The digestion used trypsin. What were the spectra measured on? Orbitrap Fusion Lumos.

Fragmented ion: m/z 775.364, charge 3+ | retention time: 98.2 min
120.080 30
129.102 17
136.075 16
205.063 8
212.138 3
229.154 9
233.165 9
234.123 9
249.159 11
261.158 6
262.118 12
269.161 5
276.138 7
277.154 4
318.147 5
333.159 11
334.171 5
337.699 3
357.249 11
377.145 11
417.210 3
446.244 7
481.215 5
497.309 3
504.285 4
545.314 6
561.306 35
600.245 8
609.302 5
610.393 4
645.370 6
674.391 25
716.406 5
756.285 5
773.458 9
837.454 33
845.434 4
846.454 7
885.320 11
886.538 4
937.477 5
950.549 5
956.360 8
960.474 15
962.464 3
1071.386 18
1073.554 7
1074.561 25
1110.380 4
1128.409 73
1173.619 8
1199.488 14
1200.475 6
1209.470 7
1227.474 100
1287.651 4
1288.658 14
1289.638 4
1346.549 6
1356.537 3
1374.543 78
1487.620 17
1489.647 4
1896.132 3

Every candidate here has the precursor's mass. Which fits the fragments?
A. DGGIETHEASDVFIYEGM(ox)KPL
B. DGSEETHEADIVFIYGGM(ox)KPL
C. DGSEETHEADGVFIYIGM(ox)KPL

The answer is C, DGSEETHEADGVFIYIGM(ox)KPL. Ion matches (b and y): 4 for A, 8 for B and 15 for C.

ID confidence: 99%
Matched peaks: 120.080 (imm(F)), 136.075 (imm(Y)), 205.063 (GM(ox) internal), 229.154 (y2), 233.165 (FI-CO internal), 249.159 (IY-CO internal), 261.158 (FI internal), 276.138 (M(ox)K internal), 277.154 (IY internal), 318.147 (IGM(ox) internal), 333.159 (GM(ox)K internal), 337.699 (y6++), 357.249 (y3), 446.244 (IGM(ox)K internal), 481.215 (YIGM(ox) internal), 497.309 (y5-CH4SO), 504.285 (y4), 561.306 (y5), 610.393 (y6-CH4SO), 674.391 (y6), 756.285 (b7), 773.458 (y7-CH4SO), 837.454 (y7), 885.320 (b8), 886.538 (y8-CH4SO), 956.360 (b9), 1071.386 (b10), 1128.409 (b11), 1199.488 (a12), 1209.470 (b12-H2O), 1227.474 (b12), 1346.549 (a13), 1356.537 (b13-H2O), 1374.543 (b13), 1487.620 (b14)